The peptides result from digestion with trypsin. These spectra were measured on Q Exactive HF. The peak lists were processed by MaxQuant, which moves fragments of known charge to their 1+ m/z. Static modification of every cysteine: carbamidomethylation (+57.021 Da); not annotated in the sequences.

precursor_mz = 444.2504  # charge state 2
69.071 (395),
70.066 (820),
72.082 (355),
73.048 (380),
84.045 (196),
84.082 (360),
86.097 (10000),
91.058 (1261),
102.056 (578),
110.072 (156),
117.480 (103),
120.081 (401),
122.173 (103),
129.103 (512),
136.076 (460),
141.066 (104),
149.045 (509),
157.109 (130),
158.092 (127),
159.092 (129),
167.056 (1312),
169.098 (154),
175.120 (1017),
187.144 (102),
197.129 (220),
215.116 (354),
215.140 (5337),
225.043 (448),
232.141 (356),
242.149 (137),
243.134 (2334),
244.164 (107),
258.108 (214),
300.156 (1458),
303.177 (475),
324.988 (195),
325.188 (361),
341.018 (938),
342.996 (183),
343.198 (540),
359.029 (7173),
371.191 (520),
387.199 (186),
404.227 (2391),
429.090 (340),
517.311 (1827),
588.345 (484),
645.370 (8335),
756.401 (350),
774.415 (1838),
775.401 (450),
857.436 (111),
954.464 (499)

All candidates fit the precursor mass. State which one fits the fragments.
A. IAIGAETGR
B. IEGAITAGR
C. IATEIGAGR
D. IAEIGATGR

B, IEGAITAGR. The counts of b and y ions that match are 3 for A, 11 for B, 4 for C and 4 for D.

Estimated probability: 0.99
Fragment ions: 84.045 = Imm-E-H2O, 86.097 = Imm-L/I, 102.056 = Imm-E, 157.109 = y1-H2O, 158.092 = y1-NH3, 175.120 = y1, 215.116 = y2-NH3, 215.140 = a2, 232.141 = y2, 242.149 = int GAI, 243.134 = b2, 258.108 = int EGA, 300.156 = b3, 303.177 = y3, 343.198 = a4, 371.191 = b4, 387.199 = y4-NH3, 404.227 = y4, 517.311 = y5, 588.345 = y6, 645.370 = y7, 756.401 = y8-H2O, 774.415 = y8